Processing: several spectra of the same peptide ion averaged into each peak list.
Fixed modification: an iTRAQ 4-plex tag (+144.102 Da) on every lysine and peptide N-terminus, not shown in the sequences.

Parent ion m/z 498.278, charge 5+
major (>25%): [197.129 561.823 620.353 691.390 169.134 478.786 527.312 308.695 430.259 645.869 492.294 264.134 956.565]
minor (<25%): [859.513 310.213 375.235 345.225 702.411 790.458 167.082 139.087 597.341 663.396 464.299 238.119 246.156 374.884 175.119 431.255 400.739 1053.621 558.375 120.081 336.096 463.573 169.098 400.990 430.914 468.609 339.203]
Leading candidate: TVFAGAVPVLPAS(ph)PPPKDSLR
Reliability: 99%
Alternative assignments: none found
Modifications: phosphorylation on S13; Chemical formula: C106[13C]6H184N27[15N]2O32P; Intensity explained: 84%; Backbone bonds with an ion: 12 of 20; Stretches of unproven order: A4-G5, P8-L10, P11-S13, P16-D18, S19-L20
Labelled peaks: 175.119 y(1) | 375.235 y(3) | 859.513 y(6) | 430.259 y(6)^2+ | 956.565 y(7) | 478.786 y(7)^2+ | 1053.621 y(8) | 527.312 y(8)^2+ | 463.573 y(11)^3+ | 246.156 b(1) | 345.225 b(2) | 492.294 b(3) | 620.353 b(5) | 691.390 b(6) | 790.458 b(7) | 561.823 y(9)-H3PO4^2+ | 597.341 y(10)-H3PO4^2+ | 645.869 y(11)-H3PO4^2+ | 702.411 y(12)-H3PO4^2+ | 464.299 a(3) | 663.396 a(6) | 169.098 int PA | 169.134 int VP-CO | 197.129 int VP | 310.213 int PVL | 336.096 int PAS(ph) | 120.081 imm F

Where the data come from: Taxon: Mus musculus. Fragmentation was carried out by HCD.